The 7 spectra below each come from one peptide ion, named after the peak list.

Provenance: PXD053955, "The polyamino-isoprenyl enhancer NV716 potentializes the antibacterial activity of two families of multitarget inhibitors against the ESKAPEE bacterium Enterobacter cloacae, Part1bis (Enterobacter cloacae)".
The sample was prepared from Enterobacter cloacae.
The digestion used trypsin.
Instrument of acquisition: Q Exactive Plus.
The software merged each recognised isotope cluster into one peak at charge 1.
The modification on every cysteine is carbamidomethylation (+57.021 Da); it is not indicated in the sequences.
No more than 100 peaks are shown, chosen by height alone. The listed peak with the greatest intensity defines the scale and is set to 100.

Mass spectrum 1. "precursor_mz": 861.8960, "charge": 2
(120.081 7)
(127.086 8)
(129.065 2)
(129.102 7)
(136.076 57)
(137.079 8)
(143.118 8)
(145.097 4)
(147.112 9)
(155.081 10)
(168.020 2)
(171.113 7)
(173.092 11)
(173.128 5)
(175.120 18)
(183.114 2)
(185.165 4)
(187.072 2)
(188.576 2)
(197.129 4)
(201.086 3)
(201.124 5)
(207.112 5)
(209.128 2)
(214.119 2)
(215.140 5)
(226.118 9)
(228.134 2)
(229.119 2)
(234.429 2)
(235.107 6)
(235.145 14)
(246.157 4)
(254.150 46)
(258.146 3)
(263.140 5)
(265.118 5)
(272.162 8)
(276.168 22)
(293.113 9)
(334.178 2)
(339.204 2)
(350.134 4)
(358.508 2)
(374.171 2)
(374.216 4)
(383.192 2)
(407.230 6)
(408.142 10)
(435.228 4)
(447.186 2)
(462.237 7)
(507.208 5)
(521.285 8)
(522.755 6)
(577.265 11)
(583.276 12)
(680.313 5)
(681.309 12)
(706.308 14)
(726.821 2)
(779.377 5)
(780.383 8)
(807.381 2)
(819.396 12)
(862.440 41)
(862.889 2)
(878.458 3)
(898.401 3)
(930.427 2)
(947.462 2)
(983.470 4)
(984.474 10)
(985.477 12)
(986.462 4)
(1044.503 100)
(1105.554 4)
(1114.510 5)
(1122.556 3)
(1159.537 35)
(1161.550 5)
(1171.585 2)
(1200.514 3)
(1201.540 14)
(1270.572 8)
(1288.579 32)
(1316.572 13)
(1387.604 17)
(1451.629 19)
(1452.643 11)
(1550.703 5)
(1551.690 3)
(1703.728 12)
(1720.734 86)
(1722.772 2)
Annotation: y1-H2O = 129.102, immonium Y = 136.076, immonium Y 13C = 137.079, a2 = 145.097, y1 = 147.112, b2-H2O = 155.081, b2 = 173.092, TV-CO internal = 173.128, TV-H2O internal = 183.114, TV internal = 201.124, PQ internal = 226.118, VY-CO internal = 235.145, b3-H2O = 254.150, y2-H2O = 258.146, VY internal = 263.140, YE-CO internal = 265.118, b3 = 272.162, YE internal = 293.113, PQL internal = 339.204, a4 = 407.230, YED internal = 408.142, b4 = 435.228, y3 = 462.237, VYED internal = 507.208, y8++ = 522.755, y4 = 577.265, PQLED internal = 583.276, y5 = 706.308, y6 = 819.396, y7-NH3 = 930.427, y7 = 947.462, y8 = 1044.503, y9 = 1159.537, y10-H2O = 1270.572, y10 = 1288.579, y11 = 1451.629, y11 13C = 1452.643, y12 = 1550.703
Proposed peptide: ATVYEDPQLEDWEK - 99%
Modifications: none; Chemical formula: C77H111N17O28; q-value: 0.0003; Neutral mass: 1721.777 Da

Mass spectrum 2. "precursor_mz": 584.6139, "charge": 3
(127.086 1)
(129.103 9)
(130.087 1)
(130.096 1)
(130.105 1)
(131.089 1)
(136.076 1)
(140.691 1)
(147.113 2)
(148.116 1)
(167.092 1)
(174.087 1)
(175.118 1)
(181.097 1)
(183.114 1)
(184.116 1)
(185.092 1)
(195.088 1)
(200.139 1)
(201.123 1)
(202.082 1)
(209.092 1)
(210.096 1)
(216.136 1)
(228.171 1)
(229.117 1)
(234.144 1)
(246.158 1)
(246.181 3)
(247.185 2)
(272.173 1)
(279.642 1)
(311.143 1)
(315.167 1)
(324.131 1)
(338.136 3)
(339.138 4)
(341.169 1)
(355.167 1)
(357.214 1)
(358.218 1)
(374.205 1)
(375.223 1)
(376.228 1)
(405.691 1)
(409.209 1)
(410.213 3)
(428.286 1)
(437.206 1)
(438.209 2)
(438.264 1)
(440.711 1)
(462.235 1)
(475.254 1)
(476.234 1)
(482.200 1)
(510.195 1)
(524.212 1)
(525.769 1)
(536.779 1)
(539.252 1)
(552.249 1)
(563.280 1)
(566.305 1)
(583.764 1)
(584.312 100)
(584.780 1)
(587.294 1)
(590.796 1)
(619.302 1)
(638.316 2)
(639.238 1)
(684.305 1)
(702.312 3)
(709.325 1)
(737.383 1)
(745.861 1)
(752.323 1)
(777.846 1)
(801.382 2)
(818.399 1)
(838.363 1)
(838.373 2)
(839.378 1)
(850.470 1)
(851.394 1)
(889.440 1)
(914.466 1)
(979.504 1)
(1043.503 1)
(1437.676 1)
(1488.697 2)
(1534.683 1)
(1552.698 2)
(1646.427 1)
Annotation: y1-H2O = 129.103, y1-NH3 = 130.087, y1-H2O 13C = 130.105, y1-NH3 13C = 131.089, immonium Y = 136.076, y1 = 147.113, y1 13C = 148.116, b2-NH3 = 183.114, b4-NH3++ = 185.092, b2 = 200.139, y2-H2O = 216.136, y2 = 234.144, b3 = 315.167, EGH internal = 324.131, b7++ = 355.167, y4-CH4SO = 374.205, y4 = 438.209, y5-CH4SO = 475.254, b9++ = 476.234, b10++ = 525.769, y5 = 539.252, precursor-CH4SO+++ = 563.280, y10++ = 590.796, y11++ = 619.302, y6-CH4SO = 638.316, y6-H2O = 684.305, y6 = 702.312, b7 = 709.325, y7-CH4SO = 737.383, y7 = 801.382, b8 = 838.373, b8 13C = 839.378, y8-CH4SO = 850.470, y8 = 914.466, y9 = 1043.503, y13 = 1437.676, y14-CH4SO = 1488.697, y14-H2O = 1534.683, y14 = 1552.698
Proposed peptide: AKDAEGHELVYTGM[Oxidation]SK - 99%
Modifications: oxidation on M14; Chemical formula: C74H118N20O27S; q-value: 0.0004; Neutral mass: 1750.820 Da

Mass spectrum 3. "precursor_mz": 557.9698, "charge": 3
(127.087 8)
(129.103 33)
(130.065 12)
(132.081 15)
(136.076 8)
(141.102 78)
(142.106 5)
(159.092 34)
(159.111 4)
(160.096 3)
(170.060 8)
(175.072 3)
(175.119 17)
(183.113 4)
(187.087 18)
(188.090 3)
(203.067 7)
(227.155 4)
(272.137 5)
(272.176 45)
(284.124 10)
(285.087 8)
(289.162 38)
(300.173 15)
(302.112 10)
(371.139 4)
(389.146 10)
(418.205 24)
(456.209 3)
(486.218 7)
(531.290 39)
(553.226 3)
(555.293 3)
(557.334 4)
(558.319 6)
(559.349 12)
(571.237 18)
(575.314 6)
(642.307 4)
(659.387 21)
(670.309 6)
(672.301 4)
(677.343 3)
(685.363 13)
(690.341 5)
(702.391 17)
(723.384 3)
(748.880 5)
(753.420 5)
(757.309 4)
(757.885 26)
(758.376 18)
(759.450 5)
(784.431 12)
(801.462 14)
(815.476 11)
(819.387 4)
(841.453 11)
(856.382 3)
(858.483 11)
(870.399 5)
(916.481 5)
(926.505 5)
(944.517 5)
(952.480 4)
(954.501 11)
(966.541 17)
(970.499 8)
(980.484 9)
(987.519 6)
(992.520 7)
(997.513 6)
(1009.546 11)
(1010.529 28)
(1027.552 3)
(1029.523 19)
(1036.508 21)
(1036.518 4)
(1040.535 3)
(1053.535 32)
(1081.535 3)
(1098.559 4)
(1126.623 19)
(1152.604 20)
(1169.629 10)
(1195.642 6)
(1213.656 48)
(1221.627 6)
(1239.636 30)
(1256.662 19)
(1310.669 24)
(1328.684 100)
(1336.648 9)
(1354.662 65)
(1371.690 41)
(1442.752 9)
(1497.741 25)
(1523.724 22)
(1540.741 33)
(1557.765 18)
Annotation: y1 = 175.119, y2-H2O = 272.137, y5 = 575.314, y6 = 690.341, y7 = 819.387, y9 = 1029.523, y13 = 1442.752
Proposed peptide: TKDGLKPLEDALTDR - 90%
Modifications: none; Chemical formula: C71H122N20O26; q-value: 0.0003; Neutral mass: 1670.888 Da

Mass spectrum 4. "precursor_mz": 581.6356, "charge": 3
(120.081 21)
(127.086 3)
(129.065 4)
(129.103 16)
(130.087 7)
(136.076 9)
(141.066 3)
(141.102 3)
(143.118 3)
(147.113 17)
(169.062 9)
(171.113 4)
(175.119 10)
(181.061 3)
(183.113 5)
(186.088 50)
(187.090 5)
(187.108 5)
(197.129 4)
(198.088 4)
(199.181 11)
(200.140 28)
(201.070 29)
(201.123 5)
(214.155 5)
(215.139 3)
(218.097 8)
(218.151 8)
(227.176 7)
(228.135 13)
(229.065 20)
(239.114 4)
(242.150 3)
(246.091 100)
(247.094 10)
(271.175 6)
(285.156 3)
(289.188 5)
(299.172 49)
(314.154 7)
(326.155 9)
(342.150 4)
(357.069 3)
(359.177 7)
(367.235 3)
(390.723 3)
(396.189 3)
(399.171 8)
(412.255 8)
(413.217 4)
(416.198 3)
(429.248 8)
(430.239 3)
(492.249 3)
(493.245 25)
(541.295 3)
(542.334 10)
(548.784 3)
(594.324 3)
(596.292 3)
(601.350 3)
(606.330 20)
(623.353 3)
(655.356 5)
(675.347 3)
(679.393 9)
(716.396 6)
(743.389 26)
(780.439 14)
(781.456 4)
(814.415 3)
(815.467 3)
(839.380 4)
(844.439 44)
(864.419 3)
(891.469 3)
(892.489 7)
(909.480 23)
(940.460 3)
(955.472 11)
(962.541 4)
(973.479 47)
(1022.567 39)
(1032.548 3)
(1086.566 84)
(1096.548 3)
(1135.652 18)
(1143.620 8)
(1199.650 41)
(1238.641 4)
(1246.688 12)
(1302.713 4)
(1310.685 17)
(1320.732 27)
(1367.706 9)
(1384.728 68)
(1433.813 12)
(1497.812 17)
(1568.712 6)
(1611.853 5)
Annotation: y1-H2O = 129.103, y1-NH3 = 130.087, IG-CO internal = 143.118, y1 = 147.113, IG internal = 171.113, GQ internal = 186.088, GQ internal 13C = 187.090, IL-CO internal = 199.181, y2-H2O = 200.140, y2-NH3 = 201.123, QI-CO internal = 214.155, a2 = 218.097, y2 = 218.151, IL internal = 227.176, NI internal = 228.135, b2-NH3 = 229.065, TH internal = 239.114, QI internal = 242.150, b2 = 246.091, b2 13C = 247.094, y3-H2O = 271.175, NIG internal = 285.156, y3 = 289.188, IGQ internal = 299.172, b3-NH3 = 342.150, b3 = 359.177, b4-NH3 = 399.171, IGQI internal = 412.255, NIGQ internal = 413.217, b4 = 416.198, y5-CH4SO = 429.248, y5 = 493.245, y6-CH4SO = 542.334, y6 = 606.330, y12-H2O++ = 655.356, y7-CH4SO = 679.393, y7 = 743.389, y8-CH4SO = 780.439, y8 = 844.439, y9-CH4SO = 909.480, y9-H2O = 955.472, y9 = 973.479, y10-CH4SO = 1022.567, y10 = 1086.566, y11-CH4SO = 1135.652, y11 = 1199.650, y12-NH3 = 1310.685, y13-CH4SO = 1320.732, y13-NH3 = 1367.706, y13 = 1384.728, y14-CH4SO = 1433.813, y14 = 1497.812, y15 = 1611.853
Proposed peptide: MNIGQILETHLGM[Oxidation]AAK - 99%
Modifications: oxidation on M13; Chemical formula: C74H127N21O23S2; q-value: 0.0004; Neutral mass: 1741.885 Da

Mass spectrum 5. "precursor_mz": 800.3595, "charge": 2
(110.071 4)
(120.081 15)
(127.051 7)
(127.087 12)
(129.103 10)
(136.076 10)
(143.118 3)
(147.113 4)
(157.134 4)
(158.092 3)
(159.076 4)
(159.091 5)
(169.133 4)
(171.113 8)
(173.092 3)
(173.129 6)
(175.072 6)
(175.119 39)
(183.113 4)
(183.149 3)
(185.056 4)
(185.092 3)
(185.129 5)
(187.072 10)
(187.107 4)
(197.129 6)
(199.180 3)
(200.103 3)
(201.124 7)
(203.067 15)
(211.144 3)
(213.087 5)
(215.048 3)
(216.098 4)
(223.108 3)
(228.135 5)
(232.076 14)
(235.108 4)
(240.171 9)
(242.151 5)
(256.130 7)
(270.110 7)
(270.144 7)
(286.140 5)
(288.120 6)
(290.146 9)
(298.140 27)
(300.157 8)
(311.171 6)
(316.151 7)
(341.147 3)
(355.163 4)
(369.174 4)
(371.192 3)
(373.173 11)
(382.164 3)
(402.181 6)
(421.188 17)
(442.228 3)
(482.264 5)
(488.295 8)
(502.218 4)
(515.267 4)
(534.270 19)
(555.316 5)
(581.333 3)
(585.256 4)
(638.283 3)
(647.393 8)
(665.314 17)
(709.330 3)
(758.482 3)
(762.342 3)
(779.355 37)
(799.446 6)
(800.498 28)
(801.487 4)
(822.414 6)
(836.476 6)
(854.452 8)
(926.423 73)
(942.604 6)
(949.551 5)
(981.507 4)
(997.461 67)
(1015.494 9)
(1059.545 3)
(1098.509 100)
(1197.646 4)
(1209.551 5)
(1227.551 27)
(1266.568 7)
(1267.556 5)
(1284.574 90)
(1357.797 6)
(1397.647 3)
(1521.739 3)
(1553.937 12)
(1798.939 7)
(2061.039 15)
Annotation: immonium F = 120.081, LG-CO internal = 143.118, y1-NH3 = 158.092, GE-CO internal = 159.076, LG internal = 171.113, TA internal = 173.092, SL-CO internal = 173.129, a2 = 175.072, y1 = 175.119, SL-H2O internal = 183.113, b2-H2O = 185.056, GE internal = 187.072, SL internal = 201.124, b2 = 203.067, GET-H2O internal = 270.110, GET internal = 288.120, y2 = 290.146, b3-H2O = 298.140, LGE internal = 300.157, b3 = 316.151, b4-H2O = 355.163, b4 = 373.173, y3 = 421.188, b5 = 502.218, y4 = 534.270, b6-H2O = 585.256, y5 = 665.314, y6 = 779.355, y7 = 926.423, y8 = 997.461, y9 = 1098.509, y10-H2O = 1209.551, y10 = 1227.551, y11-H2O = 1266.568, y11-NH3 = 1267.556, y11 = 1284.574, y12 = 1397.647
Proposed peptide: DSLGETAFNMLMDR - 99%
Modifications: none; Chemical formula: C66H106N18O24S2; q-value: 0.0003; Neutral mass: 1598.704 Da

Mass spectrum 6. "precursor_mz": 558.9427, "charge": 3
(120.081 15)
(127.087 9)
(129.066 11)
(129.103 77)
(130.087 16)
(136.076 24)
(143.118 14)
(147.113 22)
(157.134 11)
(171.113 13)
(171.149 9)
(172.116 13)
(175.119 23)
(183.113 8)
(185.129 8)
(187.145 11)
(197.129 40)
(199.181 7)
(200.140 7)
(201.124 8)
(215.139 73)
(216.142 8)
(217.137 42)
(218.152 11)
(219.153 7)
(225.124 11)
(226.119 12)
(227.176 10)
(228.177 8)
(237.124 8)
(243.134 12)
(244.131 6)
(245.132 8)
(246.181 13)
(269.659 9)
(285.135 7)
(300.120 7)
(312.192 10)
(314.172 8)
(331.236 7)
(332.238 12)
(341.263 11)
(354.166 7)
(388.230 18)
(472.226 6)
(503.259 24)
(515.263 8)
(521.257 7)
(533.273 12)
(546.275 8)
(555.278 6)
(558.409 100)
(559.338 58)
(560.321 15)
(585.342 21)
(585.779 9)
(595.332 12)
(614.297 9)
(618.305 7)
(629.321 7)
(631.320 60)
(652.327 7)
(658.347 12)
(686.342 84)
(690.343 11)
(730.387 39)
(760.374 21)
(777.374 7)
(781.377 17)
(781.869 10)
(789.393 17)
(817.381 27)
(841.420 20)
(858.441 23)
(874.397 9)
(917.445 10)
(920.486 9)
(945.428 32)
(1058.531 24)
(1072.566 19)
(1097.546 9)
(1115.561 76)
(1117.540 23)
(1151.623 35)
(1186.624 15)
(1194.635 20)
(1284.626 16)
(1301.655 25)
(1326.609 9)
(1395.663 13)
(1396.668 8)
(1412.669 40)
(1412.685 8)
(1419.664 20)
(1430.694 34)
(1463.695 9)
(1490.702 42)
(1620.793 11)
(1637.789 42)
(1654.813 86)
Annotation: b2-NH3++ = 127.087, y1 = 175.119, y3 = 388.230, y4 = 503.259, y5-NH3 = 614.297, b6 = 629.321, y5 = 631.320, a7 = 658.347, b7 = 686.342, y6 = 730.387, a8 = 789.393, b8 = 817.381, y7-NH3 = 841.420, y7 = 858.441
Proposed peptide: RIAAGCGMQVQDVNR - 99%
Modifications: only the fixed ones; Chemical formula: C66H115N25O22S2; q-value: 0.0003; Neutral mass: 1673.806 Da

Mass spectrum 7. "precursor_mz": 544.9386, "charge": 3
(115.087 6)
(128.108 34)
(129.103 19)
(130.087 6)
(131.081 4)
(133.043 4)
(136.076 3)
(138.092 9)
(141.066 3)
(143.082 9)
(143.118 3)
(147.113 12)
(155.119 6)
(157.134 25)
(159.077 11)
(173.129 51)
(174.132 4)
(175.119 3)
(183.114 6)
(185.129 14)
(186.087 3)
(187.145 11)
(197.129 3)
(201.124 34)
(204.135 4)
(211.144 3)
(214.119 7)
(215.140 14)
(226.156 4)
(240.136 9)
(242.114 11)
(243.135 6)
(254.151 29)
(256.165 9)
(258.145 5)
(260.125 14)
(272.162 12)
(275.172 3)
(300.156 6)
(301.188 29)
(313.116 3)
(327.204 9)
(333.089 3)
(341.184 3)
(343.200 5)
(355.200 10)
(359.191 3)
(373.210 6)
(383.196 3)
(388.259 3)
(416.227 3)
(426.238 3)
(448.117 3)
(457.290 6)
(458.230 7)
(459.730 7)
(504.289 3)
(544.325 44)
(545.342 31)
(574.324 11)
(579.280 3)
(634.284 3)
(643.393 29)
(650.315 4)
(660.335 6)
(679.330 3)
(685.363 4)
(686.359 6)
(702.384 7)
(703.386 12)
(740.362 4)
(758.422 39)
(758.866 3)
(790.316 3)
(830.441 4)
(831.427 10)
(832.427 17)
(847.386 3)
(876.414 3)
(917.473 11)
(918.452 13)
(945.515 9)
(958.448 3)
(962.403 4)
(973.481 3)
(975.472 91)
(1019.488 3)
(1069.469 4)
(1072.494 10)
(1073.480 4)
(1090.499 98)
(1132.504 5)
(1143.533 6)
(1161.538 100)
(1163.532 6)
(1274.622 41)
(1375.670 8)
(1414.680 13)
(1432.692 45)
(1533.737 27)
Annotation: y1-H2O = 129.103, y1-NH3 = 130.087, TG-CO internal = 131.081, immonium C(cam) = 133.043, TG-H2O internal = 141.066, y1 = 147.113, LA-CO internal = 157.134, TG internal = 159.077, a2 = 173.129, a2 13C = 174.132, b2-H2O = 183.114, LA internal = 185.129, TL-CO internal = 187.145, TL-H2O internal = 197.129, b2 = 201.124, y2 = 204.135, TL internal = 215.140, b3-H2O = 240.136, TGT-H2O internal = 242.114, GTL-H2O internal = 254.151, b3 = 258.145, TGT internal = 260.125, GTL internal = 272.162, LAD internal = 300.156, y3 = 301.188, DGC internal = 333.089, b4-H2O = 341.184, GTLA internal = 343.200, b4 = 359.191, TGTL internal = 373.210, DGCD internal = 448.117, y4 = 457.290, y8++ = 459.730, y6 = 643.393, y13-H2O++ = 679.330, y7 = 758.422, y15-NH3++ = 758.866, y8 = 918.452, y9-NH3 = 958.448, y9 = 975.472, y10-H2O = 1072.494, y10-NH3 = 1073.480, y10 = 1090.499, y11-H2O = 1143.533, y11 = 1161.538, y12 = 1274.622, y13 = 1375.670, y14-H2O = 1414.680, y14 = 1432.692, y15 = 1533.737
Proposed peptide: VTGTLADGCDVSRPGK - 99%
Modifications: only the fixed ones; Chemical formula: C66H113N21O25S; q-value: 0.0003; Neutral mass: 1631.794 Da